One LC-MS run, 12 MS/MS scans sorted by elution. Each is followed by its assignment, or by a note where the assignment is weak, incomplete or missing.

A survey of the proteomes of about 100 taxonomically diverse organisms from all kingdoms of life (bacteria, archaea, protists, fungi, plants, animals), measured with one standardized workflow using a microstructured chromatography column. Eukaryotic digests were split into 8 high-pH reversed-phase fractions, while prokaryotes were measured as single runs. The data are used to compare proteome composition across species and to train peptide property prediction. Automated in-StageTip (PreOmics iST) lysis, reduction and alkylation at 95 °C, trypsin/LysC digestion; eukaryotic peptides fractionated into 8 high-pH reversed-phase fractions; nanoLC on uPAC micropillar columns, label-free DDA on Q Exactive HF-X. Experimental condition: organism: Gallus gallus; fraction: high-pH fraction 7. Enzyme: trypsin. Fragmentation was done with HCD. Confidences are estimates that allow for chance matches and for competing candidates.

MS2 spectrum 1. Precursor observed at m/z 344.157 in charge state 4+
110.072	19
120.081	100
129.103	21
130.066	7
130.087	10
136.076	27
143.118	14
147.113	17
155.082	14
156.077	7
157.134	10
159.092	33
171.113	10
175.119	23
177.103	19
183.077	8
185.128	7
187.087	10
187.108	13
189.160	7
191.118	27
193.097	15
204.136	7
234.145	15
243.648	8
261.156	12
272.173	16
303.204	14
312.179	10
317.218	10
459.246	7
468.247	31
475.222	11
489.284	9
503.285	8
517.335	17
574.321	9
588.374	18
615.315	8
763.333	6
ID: GFGYK[+58.0055]GSC[+57.0215]FHR
How sure: leaning, 75%
Fragment annotation: imm. F (120.081) | imm. Y (136.076) | y1+ (175.119) | imm. H (110.072) | a2+ (177.103) | y7++ (475.222) | y2+ (312.179) | b2-H2O+ (187.087) | y3+ (459.246) | y6+ (763.333)

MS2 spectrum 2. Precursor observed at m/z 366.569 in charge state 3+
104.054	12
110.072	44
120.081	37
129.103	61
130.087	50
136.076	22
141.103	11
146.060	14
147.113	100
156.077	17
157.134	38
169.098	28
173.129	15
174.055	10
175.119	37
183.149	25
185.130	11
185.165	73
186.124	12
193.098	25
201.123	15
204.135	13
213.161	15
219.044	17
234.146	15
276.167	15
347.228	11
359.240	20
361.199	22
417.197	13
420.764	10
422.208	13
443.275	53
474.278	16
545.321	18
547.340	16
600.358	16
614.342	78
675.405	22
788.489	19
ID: LVPLK[+57.0215]ETIK
How sure: tentative, 60%
Alternative assignments: LVPLKE[+57.0215]TIK (doubtful, 5%); IVPLELKTGK (doubtful, 5%)
Fragment annotation, assuming the first: y1+ (147.113) | a2+ (185.165) | y1-H2O+ (129.103) | y7++ (443.275) | y1-NH3+ (130.087) | y5+ (675.405) | y6+ (788.489) | b2+ (213.161)

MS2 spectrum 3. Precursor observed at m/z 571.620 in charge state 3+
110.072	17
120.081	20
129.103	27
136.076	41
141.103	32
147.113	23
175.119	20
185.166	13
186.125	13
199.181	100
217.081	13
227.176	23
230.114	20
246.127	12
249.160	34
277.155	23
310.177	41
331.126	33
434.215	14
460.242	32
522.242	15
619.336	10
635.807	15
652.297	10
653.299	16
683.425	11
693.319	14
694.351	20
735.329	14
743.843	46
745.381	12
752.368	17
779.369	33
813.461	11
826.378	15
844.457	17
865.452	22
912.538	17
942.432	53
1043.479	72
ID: IITDNLTYC[+57.0215]K[+57.0215]C[+57.0215]VR
How sure: leaning, 75%
Fragment annotation: a2+ (199.181) | y7+ (1043.479) | y6+ (942.432) | y11++ (743.843) | imm. Y (136.076) | y5+ (779.369) | internal TDN (331.126) | b2+ (227.176) | y1+ (175.119) | y7++ (522.242) | y9++ (635.807) | y10++ (693.319) | y11-NH3++ (735.329) | y3+ (434.215) | internal TD (217.081) | y4+ (619.336)

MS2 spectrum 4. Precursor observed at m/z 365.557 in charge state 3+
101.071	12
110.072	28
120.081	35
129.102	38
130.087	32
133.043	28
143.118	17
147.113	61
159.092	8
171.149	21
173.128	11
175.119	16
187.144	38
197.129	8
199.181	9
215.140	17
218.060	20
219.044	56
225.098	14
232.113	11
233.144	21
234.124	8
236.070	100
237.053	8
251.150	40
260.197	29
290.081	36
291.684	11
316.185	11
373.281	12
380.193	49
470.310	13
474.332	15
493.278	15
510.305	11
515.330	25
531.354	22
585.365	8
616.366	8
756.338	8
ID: LHELQTLIK
How sure: confident, 99%
Elemental formula: C50H87N13O14
Theoretical neutral mass: 1093.6495 Da
Intensity explained: 41%
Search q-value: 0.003
Source protein: Carbohydrate deacetylase (YDJC, A0A8V0ZX16)
Fragment annotation: y1+ (147.113) | b3+ (380.193) | b2+ (251.150) | y3++ (187.144) | y1-H2O+ (129.102) | y1-NH3+ (130.087) | y2+ (260.197) | imm. H (110.072) | b4+ (493.278) | y4+ (474.332) | imm. Q (101.071) | y3+ (373.281) | y5-NH3+ (585.365)

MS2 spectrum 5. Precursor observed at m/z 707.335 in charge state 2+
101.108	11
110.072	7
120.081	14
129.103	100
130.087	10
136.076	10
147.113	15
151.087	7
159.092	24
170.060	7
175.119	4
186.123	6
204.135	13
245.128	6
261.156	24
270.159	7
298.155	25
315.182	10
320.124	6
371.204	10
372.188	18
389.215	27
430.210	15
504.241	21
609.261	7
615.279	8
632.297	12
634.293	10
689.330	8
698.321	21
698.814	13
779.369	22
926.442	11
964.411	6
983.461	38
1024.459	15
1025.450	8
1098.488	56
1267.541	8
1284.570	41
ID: KWDGFFQDQGGK as its M+1 isotope
How sure: confident, 99%
Elemental formula: C65H89N17O19
Theoretical neutral mass: 1411.6521 Da
Intensity explained: 87%
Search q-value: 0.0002
Source protein: Ubiquitin-like modifier-activating enzyme ATG7 (ATG7, Q5ZKY2)
Fragment annotation: y1-H2O+ (129.103) | y10+ (1098.488) | y11+ (1284.570) | y9+ (983.461) | y4+ (389.215) | b2-NH3+ (298.155) | y3+ (261.156) | imm. W (159.092) | y7+ (779.369) | y5+ (504.241) | precursor-NH3++ (698.321) | y4-NH3+ (372.188) | b8+ (1024.459) | y1+ (147.113) | b3+ (430.210) | imm. F (120.081) | y2+ (204.135) | y6+ (632.297) | y8+ (926.442) | a1+ (101.108) | b5+ (634.293) | y4-H2O+ (371.204) | y1-NH3+ (130.087) | b2+ (315.182) | y11-NH3+ (1267.541) | y6-NH3+ (615.279) | internal DGF (320.124) | y2-H2O+ (186.123)

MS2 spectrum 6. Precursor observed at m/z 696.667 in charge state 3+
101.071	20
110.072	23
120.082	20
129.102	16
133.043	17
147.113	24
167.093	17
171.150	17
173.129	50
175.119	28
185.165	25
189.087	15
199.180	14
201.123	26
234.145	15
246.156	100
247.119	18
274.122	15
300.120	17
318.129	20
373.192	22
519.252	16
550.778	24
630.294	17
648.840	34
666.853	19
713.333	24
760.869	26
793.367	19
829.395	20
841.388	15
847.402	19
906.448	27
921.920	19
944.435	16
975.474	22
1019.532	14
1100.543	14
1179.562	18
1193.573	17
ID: SLETHYQQFLQH[+57.0215]SADAR
How sure: leaning, 75%
Fragment annotation: y2+ (246.156) | a2+ (173.129) | y1+ (175.119) | y12++ (760.869) | b2+ (201.123) | y6+ (713.333) | imm. H (110.072) | imm. Q (101.071) | imm. F (120.082) | y13++ (829.395) | b15++ (921.920) | y5+ (519.252) | y15++ (944.435) | y7+ (841.388)

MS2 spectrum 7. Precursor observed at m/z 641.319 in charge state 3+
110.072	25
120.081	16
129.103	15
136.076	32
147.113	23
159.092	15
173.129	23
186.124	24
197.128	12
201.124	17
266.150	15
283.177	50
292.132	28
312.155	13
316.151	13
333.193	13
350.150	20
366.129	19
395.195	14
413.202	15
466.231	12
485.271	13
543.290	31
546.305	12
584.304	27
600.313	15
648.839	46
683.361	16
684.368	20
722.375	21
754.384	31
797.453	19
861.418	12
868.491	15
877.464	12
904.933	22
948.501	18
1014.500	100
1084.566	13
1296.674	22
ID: ISDYFPK[+57.0215]PYPNPEAAR
How sure: tentative, 55%
Alternative assignments: LSDYFPK[+57.0215]PYPNPEAAR (doubtful, 20%)
Leucine and isoleucine cannot be told apart here.
Fragment annotation, assuming the first: y9+ (1014.500) | internal PK[+57.0215] (283.177) | y11++ (648.839) | imm. Y (136.076) | y5+ (543.290) | y7+ (754.384) | a2+ (173.129) | y11+ (1296.674) | y15++ (904.933) | y12++ (722.375) | internal SDY (366.129) | b2+ (201.124) | imm. F (120.081) | y10++ (600.313) | b3+ (316.151) | y14++ (861.418)

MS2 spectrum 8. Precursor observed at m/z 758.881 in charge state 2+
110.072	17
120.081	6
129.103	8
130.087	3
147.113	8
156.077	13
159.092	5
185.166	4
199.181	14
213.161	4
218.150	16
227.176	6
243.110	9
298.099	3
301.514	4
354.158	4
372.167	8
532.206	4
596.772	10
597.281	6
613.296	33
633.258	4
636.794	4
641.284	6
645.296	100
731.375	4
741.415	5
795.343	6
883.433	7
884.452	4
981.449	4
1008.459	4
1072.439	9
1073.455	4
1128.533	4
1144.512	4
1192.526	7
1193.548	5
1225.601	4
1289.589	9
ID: ILPPNSVWM[+15.9949]EDAK as its M+1 isotope
How sure: confident, 99%
Elemental formula: C68H106N16O21S
Theoretical neutral mass: 1514.7439 Da
Intensity explained: 63%
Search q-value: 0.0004
Fragment annotation: y11++ (645.296) | y11-CH4SO++ (613.296) | y2+ (218.150) | a2+ (199.181) | y10++ (596.772) | y11+ (1289.589) | y1+ (147.113) | y1-H2O+ (129.103) | y10+ (1192.526) | b2+ (227.176) | y6+ (795.343) | imm. W (159.092) | y10-CH4SO+ (1128.533) | y11-NH3++ (636.794) | y8+ (981.449) | y1-NH3+ (130.087)

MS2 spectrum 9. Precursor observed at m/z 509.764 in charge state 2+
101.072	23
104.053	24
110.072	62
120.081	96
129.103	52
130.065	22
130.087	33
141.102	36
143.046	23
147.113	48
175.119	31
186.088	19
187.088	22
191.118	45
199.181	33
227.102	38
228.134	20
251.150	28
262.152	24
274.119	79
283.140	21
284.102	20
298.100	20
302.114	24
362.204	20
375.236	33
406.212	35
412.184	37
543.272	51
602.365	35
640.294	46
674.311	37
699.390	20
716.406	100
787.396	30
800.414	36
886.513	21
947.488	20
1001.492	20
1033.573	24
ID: DWNNLLSR as its M+1 isotope
How sure: fairly confident, 90%
Elemental formula: C44H68N14O14
Theoretical neutral mass: 1016.5039 Da
Intensity explained: 25%
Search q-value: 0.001
Source protein: Centrosomal protein of 44 kDa (CEP44, A0A8V0XED1)
Fragment annotation: y6+ (716.406) | a2+ (274.119) | y5+ (602.365) | y3+ (375.236) | y1+ (175.119) | b2+ (302.114) | y2+ (262.152) | b2-H2O+ (284.102)

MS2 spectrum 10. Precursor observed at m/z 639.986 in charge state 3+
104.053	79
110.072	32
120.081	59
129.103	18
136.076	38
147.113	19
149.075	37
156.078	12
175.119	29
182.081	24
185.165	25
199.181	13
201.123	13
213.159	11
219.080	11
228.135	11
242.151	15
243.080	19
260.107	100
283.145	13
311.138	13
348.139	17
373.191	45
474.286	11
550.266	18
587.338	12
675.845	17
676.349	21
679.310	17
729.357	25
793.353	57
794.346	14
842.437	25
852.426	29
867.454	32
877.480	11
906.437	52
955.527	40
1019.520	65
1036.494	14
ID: MSFVTPDGTLPQHNIMK as its M+2 isotope
How sure: leaning, 75%
Fragment annotation: imm. M (104.053) | imm. F (120.081) | imm. H (110.072) | y7+ (867.454) | y12++ iso1 (676.349) | y1+ (147.113) | y1-H2O+ (129.103) | y12++ (675.845) | b3-H2O+ (348.139) | b2+ (219.080)

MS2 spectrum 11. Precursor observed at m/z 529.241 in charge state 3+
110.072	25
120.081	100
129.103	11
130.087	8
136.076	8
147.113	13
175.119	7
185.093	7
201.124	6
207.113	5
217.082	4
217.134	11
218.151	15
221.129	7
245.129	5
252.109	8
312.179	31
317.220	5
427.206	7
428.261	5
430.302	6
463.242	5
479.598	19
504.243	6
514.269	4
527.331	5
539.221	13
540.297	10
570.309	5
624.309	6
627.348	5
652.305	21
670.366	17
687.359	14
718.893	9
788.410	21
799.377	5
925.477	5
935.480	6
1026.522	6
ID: DGLTDVYNHIHMGN
How sure: tentative, 60%
Alternative assignments: GVEYEETAENM[+15.9949]VAK (doubtful, 10%)
More than one sequence is compatible with the scan.
Fragment annotation, assuming the first: imm. H (110.072) | imm. Y (136.076)

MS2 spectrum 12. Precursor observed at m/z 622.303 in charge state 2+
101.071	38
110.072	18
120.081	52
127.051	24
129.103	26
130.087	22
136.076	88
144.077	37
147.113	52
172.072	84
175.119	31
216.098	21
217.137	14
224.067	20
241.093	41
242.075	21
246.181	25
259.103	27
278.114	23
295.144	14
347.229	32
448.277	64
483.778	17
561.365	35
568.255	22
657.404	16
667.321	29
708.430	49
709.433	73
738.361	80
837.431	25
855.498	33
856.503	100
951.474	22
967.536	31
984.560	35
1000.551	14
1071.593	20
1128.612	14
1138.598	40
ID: GAYNVAVMFDR as its M+1 isotope
How sure: confident, 99%
Elemental formula: C55H83N15O16S
Theoretical neutral mass: 1241.5863 Da
Intensity explained: 27%
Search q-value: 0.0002
Fragment annotation: imm. Y (136.076) | y6+ (738.361) | imm. F (120.081) | a2+ (101.071) | y1+ (175.119) | y5+ (667.321) | y7+ (837.431) | y4+ (568.255) | y8+ (951.474)